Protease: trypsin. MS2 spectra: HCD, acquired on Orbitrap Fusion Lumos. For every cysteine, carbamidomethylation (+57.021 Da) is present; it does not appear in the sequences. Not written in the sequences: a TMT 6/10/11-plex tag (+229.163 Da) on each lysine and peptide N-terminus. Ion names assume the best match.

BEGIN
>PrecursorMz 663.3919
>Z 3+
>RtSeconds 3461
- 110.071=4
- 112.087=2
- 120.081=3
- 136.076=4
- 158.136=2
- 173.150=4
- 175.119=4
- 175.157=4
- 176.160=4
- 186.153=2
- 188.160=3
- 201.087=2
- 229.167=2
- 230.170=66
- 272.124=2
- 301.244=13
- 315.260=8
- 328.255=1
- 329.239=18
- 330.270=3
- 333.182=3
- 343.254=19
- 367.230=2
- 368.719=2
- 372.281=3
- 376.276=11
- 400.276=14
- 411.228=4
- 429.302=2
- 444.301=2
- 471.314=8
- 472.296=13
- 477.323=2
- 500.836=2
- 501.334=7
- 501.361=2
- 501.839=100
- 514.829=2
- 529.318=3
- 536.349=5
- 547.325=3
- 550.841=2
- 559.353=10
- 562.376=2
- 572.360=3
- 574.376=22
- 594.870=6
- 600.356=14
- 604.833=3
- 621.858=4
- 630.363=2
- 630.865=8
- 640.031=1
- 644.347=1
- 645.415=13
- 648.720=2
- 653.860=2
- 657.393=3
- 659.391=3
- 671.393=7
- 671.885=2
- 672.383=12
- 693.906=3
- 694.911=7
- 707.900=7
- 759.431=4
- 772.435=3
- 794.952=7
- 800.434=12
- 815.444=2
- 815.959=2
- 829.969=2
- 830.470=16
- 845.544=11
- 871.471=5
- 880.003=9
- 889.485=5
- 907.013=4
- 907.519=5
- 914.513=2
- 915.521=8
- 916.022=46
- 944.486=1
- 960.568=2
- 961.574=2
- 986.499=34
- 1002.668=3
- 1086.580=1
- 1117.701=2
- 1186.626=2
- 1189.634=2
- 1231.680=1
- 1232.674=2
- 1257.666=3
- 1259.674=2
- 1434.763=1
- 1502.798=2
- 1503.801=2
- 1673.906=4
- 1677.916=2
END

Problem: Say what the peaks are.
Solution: [(376.276, "y1 +K"), (477.323, "y2 +T"), (574.376, "y3 +P"), (645.415, "y4 +A"), (1002.668, "y5 +K"), (501.839, "y5^2"), (1117.701, "y6 +N[Deamidated]"), (559.353, "y6^2"), (594.870, "y7^2 +A"), (659.391, "y8^2 +E"), (694.911, "y9^2 +A"), (759.431, "y10^2 +E"), (794.952, "y11^2 +A"), (830.470, "y12^2 +A"), (329.239, "b1 +V"), (400.276, "b2 +A"), (471.314, "b3 +A"), (600.356, "b4 +E"), (671.393, "b5 +A"), (800.434, "b6 +E"), (871.471, "b7 +A"), (986.499, "b8 +N[Deamidated]"), (672.383, "b9^2 +K"), (707.900, "b10^2 +A"), (550.841, "y6-17^2"), (301.244, "a1"), (372.281, "a2"), (572.360, "a4"), (772.435, "a6"), (657.393, "prec-18^3"), (201.087, "internal AE"), (272.124, "internal AAE"), (429.302, "internal KA"), (230.170, "intact tag")]

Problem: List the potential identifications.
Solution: VAAEAEAN[Deamidated]KAPTK (very strong)

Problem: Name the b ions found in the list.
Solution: b1, b2, b3, b4, b5, b6, b7, b8, b9 and b10.

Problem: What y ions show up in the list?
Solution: y1, y2, y3, y4, y5, y6, y7, y8, y9, y10, y11 and y12.

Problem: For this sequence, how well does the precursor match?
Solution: Referenced to the computed m/z of 663.3926, the error is -1.0 ppm.

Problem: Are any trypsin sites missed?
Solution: 1 left uncut: after K9.